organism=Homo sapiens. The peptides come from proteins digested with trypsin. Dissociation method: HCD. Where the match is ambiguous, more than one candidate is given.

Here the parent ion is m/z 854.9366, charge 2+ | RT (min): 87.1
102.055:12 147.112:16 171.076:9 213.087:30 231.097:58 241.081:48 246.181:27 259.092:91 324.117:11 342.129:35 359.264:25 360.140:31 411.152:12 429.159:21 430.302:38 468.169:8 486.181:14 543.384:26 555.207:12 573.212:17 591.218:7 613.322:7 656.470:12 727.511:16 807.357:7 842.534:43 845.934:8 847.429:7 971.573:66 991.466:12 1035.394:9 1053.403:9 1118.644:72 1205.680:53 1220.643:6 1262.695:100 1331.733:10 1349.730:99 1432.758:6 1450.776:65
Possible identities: {"(ac)-SETSGSFEDALLAIVK": 0.99}
Theoretical neutral mass: 1707.8567 Da
Error: +1.1 ppm
Intensity explained: 88%
Backbone bonds with an ion: 14 of 15
Source protein: Annexin A4 (ANXA4, P09525)
Residues: 226-241
Labelled peaks:
ion	m/z
y12	1262.695
y13	1349.730
b2	259.092
y10	1118.644
y9	971.573
y14	1450.776
a2	231.097
y11	1205.680
b2-H2O	241.081
y8	842.534
y4	430.302
b3-H2O	342.129
b3	360.140
y2	246.181
y5	543.384
y3	359.264
b4-H2O	429.159
b6-H2O	573.212
y7	727.511
y1	147.112
b5-H2O	486.181
a1	102.055
y6	656.470
b10	1053.403
b10-H2O	1035.394
parent-H2O²⁺	845.934
y14-H2O	1432.758